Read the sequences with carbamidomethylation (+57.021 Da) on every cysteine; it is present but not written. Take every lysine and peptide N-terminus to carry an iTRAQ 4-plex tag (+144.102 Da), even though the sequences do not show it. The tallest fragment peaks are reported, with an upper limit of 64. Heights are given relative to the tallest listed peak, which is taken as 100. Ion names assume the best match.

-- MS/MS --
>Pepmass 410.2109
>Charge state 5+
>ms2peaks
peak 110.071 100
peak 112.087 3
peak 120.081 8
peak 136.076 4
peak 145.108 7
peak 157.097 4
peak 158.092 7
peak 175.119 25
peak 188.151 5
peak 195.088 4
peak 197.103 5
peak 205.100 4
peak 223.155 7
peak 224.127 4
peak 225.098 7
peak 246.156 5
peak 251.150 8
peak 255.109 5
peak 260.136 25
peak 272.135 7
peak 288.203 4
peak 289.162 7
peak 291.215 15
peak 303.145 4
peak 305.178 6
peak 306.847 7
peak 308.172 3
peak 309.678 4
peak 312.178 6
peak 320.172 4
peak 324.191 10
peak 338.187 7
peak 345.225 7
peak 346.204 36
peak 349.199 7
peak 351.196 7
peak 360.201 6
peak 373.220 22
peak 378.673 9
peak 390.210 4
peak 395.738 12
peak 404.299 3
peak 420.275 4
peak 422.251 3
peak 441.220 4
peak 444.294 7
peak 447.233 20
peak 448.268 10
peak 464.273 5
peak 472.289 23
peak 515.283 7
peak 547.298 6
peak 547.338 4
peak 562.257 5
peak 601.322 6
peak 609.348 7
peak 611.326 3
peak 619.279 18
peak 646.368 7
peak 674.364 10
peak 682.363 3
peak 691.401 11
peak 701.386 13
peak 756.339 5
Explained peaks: H immonium at 110.071; R-NH3 immonium at 112.087; whole tag at 145.108; y1-NH3 at 158.092; y1 at 175.119; internal-HG at 195.088; internal-SH-CO at 197.103; internal-HL-CO at 223.155; internal-SH at 225.098; internal-HL at 251.150; b1 at 260.136; y2-NH3 at 272.135; y2 at 289.162; b4(2+) at 305.178; internal-LHG at 308.172; a2 at 345.225; b2 at 373.220; y7(2+) at 378.673; y3 at 390.210; a3 at 444.294; y4 at 447.233; b3 at 472.289; b8-H2O(2+) at 515.283; y5 at 562.257; b4 at 609.348; y6 at 619.279; y7 at 756.339
Candidate peptides:
* DLVHLSHTMLHGDGTNR 99%
PTMs: only the fixed ones
Precursor mass error: -0.3 ppm
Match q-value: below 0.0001
Source protein: Carnitine O-palmitoyltransferase 2, mitochondrial (Cpt2, P52825)
Residues the ladder does not order: L5-L10

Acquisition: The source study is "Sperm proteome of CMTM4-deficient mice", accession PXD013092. The sample analysed here came from Mus musculus. Experimental condition: material: sperm; itraq mix: Cmtm4 knockout and wild type. Proteins were subjected to digestion with trypsin. The experiment used Q Exactive as its mass spectrometer.